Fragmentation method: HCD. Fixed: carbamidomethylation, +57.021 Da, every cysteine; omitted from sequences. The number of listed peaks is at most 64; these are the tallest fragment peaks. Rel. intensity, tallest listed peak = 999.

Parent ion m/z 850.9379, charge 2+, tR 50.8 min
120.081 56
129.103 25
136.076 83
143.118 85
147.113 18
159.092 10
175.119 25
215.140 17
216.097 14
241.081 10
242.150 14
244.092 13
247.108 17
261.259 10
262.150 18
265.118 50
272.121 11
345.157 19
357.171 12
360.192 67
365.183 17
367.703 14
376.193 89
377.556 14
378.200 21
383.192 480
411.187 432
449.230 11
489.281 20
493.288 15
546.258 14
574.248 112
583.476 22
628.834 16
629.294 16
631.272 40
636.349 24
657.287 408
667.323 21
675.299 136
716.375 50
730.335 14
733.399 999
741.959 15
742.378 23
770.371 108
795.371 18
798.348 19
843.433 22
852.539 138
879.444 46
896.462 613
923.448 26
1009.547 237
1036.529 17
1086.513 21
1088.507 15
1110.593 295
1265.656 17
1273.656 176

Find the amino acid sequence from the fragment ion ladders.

The precursor, m/z 850.9379 with charge state 2+, has neutral mass 1699.861 Da.

y ions in order from the C-terminus, measured from water plus a proton (19.018):
y1 175.119: +156.101 = R
y2 262.150: +87.031 = S
y3 376.193: +114.043 = N
y4 489.281: +113.088 = L/I
y5 636.349: +147.068 = F
y6 733.399: +97.050 = P
y7 896.462: +163.063 = Y
y8 1009.547: +113.085 = L/I
y9 1110.593: +101.046 = T
y10 1273.656: +163.063 = Y
From the final y ion to the full peptide (MH+): 427.21 = an unassigned stretch

So far the sequence reads (427.21 Da)YTLYPFLNSR, with masses in place of the unread parts. Each L may be isoleucine.

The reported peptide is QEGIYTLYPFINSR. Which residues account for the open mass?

QEGI weighs 427.207, for the gap of 427.21.
Peptide mass: 1699.857 Da (calculated).

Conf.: 99%
Interpreted peaks: 175.12 y1; 262.15 y2; 376.19 y3; 489.28 y4; 636.35 y5; 733.40 y6; 896.46 y7; 1009.55 y8; 1110.59 y9; 1273.66 y10; 716.38 y6-NH3; 879.44 y7-NH3; 241.08 b2-NH3; 411.19 b4-NH3; 574.25 b5-NH3; 675.30 b6-NH3; 215.14 int TL; 247.11 int YT-H2O; 265.12 int YT; 360.19 int IYT-H2O; 378.20 int IYT; 120.08 imm(F); 136.08 imm(Y)